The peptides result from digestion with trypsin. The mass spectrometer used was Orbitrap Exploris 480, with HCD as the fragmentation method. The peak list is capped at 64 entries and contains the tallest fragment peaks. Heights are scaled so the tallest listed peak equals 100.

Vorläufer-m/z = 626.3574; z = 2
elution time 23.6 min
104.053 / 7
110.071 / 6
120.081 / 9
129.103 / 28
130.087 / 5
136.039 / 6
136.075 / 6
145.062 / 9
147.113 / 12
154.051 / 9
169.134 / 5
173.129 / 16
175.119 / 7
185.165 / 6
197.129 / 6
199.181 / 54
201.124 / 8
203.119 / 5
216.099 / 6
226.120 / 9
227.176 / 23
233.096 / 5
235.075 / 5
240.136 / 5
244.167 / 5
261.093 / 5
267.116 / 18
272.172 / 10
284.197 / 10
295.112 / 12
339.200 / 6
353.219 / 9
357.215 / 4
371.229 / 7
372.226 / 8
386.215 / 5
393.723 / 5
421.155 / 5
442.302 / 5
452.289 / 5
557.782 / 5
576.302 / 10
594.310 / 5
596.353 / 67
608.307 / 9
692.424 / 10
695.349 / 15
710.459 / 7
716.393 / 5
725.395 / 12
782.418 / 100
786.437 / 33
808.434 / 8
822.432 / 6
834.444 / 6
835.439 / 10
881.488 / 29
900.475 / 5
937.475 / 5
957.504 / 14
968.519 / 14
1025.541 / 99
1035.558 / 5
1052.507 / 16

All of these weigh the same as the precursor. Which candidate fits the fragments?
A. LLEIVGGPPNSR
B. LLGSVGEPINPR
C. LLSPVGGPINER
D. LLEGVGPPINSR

The answer is B. Matches (b and y ions) = 3 for A, 12 for B, 3 for C and 3 for D.

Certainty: 0.99
Assigned peaks: 175.12 -> y1, 272.17 -> y2, 386.22 -> y3, 596.35 -> y5, 725.40 -> y6, 782.42 -> y7, 881.49 -> y8, 968.52 -> y9, 1025.54 -> y10, 227.18 -> b2, 284.20 -> b3, 371.23 -> b4, 353.22 -> b4-H2O, 452.29 -> b5-H2O, 199.18 -> a2, 145.06 -> internal GS, 357.22 -> internal LGSV